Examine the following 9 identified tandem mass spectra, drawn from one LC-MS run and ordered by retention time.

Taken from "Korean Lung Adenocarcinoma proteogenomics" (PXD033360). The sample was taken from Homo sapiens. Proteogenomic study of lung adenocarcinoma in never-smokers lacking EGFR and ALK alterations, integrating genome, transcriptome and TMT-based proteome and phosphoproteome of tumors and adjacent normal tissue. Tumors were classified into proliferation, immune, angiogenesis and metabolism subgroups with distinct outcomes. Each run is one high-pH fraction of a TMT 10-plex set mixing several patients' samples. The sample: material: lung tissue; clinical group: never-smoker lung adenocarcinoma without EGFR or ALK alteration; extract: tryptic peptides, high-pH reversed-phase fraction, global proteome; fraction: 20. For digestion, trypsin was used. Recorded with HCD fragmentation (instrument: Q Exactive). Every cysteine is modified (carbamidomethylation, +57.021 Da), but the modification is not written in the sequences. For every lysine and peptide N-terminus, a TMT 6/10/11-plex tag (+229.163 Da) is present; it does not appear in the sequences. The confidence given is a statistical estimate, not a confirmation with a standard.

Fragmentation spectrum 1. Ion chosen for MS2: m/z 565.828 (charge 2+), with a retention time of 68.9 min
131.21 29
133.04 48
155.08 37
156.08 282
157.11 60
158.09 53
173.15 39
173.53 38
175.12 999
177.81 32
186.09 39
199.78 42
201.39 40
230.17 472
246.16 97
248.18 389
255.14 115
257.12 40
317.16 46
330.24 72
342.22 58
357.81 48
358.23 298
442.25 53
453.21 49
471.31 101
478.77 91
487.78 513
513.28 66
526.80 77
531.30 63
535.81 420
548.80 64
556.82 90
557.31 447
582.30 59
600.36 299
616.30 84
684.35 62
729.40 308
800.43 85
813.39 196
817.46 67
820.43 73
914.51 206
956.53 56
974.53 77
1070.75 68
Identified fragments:
175.12,y1
230.17,whole tag
557.31,precursor-NH3++
729.40,b4
600.36,b3
358.23,b1
471.31,b2
478.77,b6++
556.82,precursor-H2O++
800.43,b5
330.24,a1
513.28,y4-H2O
531.30,y4
157.11,y1-H2O
956.53,b6
158.09,y1-NH3
Top candidate: QLEEARR
Reliability: 95%
Modifications: only the fixed ones

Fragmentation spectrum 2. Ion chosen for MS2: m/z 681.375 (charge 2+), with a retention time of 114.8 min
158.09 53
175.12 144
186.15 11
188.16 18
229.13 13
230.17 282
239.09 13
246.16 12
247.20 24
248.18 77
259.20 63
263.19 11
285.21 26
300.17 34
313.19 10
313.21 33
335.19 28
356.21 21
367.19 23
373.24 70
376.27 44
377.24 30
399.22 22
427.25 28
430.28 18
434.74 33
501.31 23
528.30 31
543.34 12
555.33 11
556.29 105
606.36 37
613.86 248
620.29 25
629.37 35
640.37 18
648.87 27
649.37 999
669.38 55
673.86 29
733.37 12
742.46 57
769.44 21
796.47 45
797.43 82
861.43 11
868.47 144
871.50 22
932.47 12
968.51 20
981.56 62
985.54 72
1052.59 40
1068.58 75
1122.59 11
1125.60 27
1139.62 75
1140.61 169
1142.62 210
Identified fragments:
649.37,precursor-CH4SO++
230.17,whole tag
175.12,y1
868.47,b6-CH4SO
556.29,b3-CH4SO
797.43,b5-CH4SO
985.54,y9
981.56,b7-CH4SO
742.46,y7
669.38,b4-CH4SO
158.09,y1-NH3
1052.59,b8-CH4SO
629.37,y6
300.17,y3-NH3
427.25,y8-H2O++
620.29,b3
501.31,y5
871.50,y8
968.51,y9-NH3
430.28,y4
229.13,y2-NH3
246.16,y2
733.37,b4
932.47,b6
861.43,b5
Top candidate: M[Oxidation]NEIQAIAAR
Reliability: 90%
Modifications: oxidation on M1
Protein: Laminin subunit beta-3 (LAMB3, Q13751)

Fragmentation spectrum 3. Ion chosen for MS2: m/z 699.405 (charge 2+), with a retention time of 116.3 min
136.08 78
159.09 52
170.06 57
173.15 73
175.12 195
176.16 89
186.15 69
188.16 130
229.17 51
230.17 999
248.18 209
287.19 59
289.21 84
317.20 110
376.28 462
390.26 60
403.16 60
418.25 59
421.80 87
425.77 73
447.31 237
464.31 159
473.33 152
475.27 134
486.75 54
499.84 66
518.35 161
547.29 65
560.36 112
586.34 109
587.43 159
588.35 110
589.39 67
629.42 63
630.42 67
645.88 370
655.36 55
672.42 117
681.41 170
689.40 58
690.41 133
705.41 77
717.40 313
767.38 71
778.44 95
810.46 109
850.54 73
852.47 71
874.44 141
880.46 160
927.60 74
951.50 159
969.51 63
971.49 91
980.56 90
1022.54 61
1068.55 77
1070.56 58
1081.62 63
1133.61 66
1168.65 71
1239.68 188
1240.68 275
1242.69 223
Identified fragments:
230.17,whole tag
376.28,y1
717.40,b5
447.31,y2
681.41,y4
518.35,y3
880.46,b6
951.50,b7
475.27,b3
690.41,precursor-H2O++
560.36,a4
588.35,b4
317.20,b1
810.46,y5
980.56,y7
289.21,a1
136.08,imm Y
852.47,a6
1081.62,y8
1022.54,b8
390.26,a2
418.25,b2
689.40,a5
Top candidate: STGLEYAAK
Reliability: 99%
Modifications: only the fixed ones
Protein: Death-associated protein kinase 2 (DAPK2, Q9UIK4)

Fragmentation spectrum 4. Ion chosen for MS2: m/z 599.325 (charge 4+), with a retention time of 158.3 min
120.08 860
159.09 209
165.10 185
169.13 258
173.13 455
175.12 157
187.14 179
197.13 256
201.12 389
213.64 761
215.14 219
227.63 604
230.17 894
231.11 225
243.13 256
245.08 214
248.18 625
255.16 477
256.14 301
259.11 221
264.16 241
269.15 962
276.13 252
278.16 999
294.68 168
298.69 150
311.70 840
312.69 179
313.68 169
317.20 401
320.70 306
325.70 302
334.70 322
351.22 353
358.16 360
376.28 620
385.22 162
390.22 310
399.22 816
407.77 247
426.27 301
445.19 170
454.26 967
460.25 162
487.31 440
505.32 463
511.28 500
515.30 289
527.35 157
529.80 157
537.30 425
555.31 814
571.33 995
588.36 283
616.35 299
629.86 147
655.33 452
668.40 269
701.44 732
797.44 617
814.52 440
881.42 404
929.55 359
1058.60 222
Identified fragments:
278.16,b3++
454.26,b2
269.15,b3-H2O++
230.17,whole tag
120.08,imm F
399.22,b5++
555.31,b3
701.44,y4-CH4SO
376.28,y1
797.44,b5
227.63,b2++
505.32,y2
173.13,internal SL-CO
487.31,y2-H2O
814.52,y5-CH4SO
537.30,b3-H2O
317.20,b1
201.12,internal SL
358.16,internal LED
929.55,y6-CH4SO
334.70,b4++
390.22,b5-H2O++
325.70,b4-H2O++
426.27,a2
588.36,y3-CH4SO
668.40,b4
243.13,internal LE
197.13,internal TL-H2O
276.13,internal FQ
1058.60,y7-CH4SO
215.14,internal TL
245.08,internal ED
187.14,internal TL-CO
445.19,internal SLED
Top candidate: SHTLEFQSLEDLIM[Oxidation]EK
Reliability: 90%
Modifications: oxidation on M14
Protein: Protein LRATD2 (LRATD2, Q96KN1)

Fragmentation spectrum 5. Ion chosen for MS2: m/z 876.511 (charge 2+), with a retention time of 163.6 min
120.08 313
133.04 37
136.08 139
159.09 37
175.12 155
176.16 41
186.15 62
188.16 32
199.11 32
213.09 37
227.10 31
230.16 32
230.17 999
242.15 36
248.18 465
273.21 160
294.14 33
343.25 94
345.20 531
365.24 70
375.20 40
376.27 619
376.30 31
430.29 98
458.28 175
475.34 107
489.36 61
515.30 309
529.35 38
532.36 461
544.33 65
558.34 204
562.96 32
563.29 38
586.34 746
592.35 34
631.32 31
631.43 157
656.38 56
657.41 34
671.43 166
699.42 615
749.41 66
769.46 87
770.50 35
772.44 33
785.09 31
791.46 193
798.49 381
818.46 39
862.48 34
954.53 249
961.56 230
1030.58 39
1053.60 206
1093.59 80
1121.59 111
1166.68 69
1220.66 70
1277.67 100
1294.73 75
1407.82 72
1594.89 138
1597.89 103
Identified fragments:
230.17,whole tag
586.34,b4
376.27,y1
699.42,b5
345.20,b1
532.36,y3
798.49,b6
515.30,b3
954.53,y6
961.56,b7
1053.60,y7
558.34,a4
791.46,y5
458.28,b2
671.43,a5
631.43,y4
136.08,imm Y
1121.59,b8
475.34,y2
1277.67,b10
430.29,a2
1093.59,a8
1294.73,y10
1407.82,y11
1220.66,b9
1166.68,y8
133.04,imm C(cam)
242.15,internal LGA
770.50,a6
Top candidate: DLGAIVYCVGVK
Reliability: 99%
Modifications: only the fixed ones
Protein: Anthrax toxin receptor 1 (ANTXR1, Q9H6X2)

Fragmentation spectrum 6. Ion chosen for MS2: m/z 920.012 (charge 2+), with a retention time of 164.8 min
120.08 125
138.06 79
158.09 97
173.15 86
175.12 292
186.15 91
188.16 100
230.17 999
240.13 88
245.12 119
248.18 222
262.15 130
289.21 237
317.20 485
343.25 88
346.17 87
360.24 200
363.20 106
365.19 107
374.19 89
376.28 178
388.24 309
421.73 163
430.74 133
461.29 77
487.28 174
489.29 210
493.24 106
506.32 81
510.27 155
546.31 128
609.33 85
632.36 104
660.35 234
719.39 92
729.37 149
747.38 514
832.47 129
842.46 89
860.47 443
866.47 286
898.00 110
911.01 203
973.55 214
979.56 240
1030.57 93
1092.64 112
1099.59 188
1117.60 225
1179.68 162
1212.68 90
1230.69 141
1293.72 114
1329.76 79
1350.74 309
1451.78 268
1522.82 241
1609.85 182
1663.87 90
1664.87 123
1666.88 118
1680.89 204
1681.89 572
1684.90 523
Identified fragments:
230.17,whole tag
747.38,b6
317.20,b1
860.47,b7
388.24,b2
1350.74,y13
175.12,y1
866.47,y8
1451.78,y14
1522.82,y15
979.56,y9
289.21,a1
660.35,b5
1117.60,b10
973.55,b8
489.29,b3
911.01,precursor-H2O++
360.24,a2
1099.59,b10-H2O
1179.68,y11
510.27,y4
729.37,b6-H2O
1230.69,b11
262.15,y2
832.47,a7
546.31,b4
120.08,imm F
245.12,y2-NH3
1293.72,y12
1092.64,y10
493.24,y4-NH3
363.20,y3
632.36,a5
158.09,y1-NH3
1030.57,b9
719.39,a6
1212.68,b11-H2O
842.46,b7-H2O
346.17,y3-NH3
609.33,y5
1329.76,b12
461.29,a3
Top candidate: SATGNSILGSLVFTSR
Reliability: 99%
Modifications: only the fixed ones
Protein: GTPase IMAP family member 8 (GIMAP8, Q8ND71)

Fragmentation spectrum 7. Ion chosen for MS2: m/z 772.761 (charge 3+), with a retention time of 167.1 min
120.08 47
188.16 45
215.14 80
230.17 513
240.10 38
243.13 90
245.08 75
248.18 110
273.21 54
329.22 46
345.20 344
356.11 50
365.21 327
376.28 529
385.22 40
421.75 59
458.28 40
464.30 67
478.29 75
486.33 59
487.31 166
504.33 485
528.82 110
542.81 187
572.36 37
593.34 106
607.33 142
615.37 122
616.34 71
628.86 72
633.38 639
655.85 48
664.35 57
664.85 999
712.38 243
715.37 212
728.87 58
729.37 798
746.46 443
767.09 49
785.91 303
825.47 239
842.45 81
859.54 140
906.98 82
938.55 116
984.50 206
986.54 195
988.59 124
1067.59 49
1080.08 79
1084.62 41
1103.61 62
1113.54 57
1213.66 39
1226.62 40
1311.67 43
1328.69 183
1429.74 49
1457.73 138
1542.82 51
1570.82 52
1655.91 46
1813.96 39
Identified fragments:
664.85,b9++
729.37,b10++
633.38,y3
376.28,y1
230.17,whole tag
504.33,y2
746.46,y4
345.20,b1
365.21,b4++
785.91,b11++
712.38,b4-NH3
825.47,b5-NH3
986.54,y14++
542.81,b7++
1328.69,b9
487.31,y2-NH3
607.33,b8++
859.54,y5
1457.73,b10
988.59,y6
615.37,y3-H2O
938.55,b6-NH3
243.13,internal LE
906.98,b13++
842.45,b12++
215.14,internal LE-CO
245.08,internal ED
478.29,b6++
616.34,y3-NH3
1103.61,y7
421.75,b5++
486.33,y2-H2O
1570.82,b11
1542.82,a11
767.09,precursor-NH3+++
1067.59,b7-NH3
1429.74,a10
655.85,b9-H2O++
1311.67,b9-NH3
1084.62,b7
385.22,internal IRD
458.28,b2
1213.66,b8
Top candidate: DIRDLLEEDELLEQK
Reliability: 99%
Modifications: only the fixed ones
Protein: Tyrosine-protein phosphatase non-receptor type 23 (PTPN23, Q9H3S7)

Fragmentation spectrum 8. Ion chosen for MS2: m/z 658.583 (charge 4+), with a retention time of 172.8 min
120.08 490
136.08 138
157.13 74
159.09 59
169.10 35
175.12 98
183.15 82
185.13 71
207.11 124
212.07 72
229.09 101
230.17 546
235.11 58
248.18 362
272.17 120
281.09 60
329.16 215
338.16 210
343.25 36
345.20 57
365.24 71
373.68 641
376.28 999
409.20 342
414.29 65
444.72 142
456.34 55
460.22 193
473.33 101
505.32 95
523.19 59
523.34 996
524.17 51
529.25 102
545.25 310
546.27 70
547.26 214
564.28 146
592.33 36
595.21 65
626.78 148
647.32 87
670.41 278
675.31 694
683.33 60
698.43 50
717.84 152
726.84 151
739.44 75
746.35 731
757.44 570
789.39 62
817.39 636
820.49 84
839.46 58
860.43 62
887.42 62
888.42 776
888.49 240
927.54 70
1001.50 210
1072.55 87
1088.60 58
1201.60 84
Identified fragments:
376.28,y1
523.34,y2
746.35,b5
675.31,b4
817.39,b6
757.44,y4
230.17,whole tag
120.08,imm F
670.41,y3
888.49,y5
547.26,b3
460.22,b2
207.11,internal SF-CO
529.25,b3-H2O
229.09,internal NN
1072.55,b9
647.32,a4
1201.60,b10
739.44,y4-H2O
157.13,internal AI-CO
185.13,internal AI
789.39,a6
235.11,internal SF
1088.60,y7
345.20,b1
Top candidate: DDSQAAAIAENNNSIMSFFK
Reliability: 99%
Modifications: only the fixed ones
Protein: Breast carcinoma-amplified sequence 1 (BCAS1, O75363)

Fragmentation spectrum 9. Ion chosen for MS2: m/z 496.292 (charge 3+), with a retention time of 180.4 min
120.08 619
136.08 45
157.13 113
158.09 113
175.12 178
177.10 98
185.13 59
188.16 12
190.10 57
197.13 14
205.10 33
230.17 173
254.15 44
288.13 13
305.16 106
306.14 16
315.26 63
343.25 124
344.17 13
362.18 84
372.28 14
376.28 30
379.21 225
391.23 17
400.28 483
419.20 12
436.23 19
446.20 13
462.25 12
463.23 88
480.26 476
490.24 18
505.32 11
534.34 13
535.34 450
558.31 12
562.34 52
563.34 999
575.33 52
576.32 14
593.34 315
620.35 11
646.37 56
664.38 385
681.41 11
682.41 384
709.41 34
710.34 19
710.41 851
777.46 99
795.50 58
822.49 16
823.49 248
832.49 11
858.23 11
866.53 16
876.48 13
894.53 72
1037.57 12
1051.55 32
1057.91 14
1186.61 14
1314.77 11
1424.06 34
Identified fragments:
563.34,b3
710.41,b4
120.08,imm F
400.28,b2
480.26,y4
535.34,a3
664.38,y6
682.41,a4
593.34,y5
823.49,b5
379.21,y3
175.12,y1
230.17,whole tag
343.25,b1
158.09,y1-NH3
157.13,internal LA-CO
305.16,y2-NH3
777.46,y7
177.10,internal GF-CO
463.23,y4-NH3
362.18,y3-NH3
894.53,b6
315.26,a1
185.13,internal LA
795.50,a5
646.37,y6-H2O
575.33,y5-H2O
136.08,imm Y
205.10,internal GF
866.53,a6
306.14,internal TGF
576.32,y5-NH3
372.28,a2
288.13,internal TGF-H2O
462.25,y4-H2O
Top candidate: LGYFLALTGFR
Reliability: 99%
Modifications: only the fixed ones
Protein: 3-hydroxyisobutyryl-CoA hydrolase, mitochondrial (HIBCH, Q6NVY1)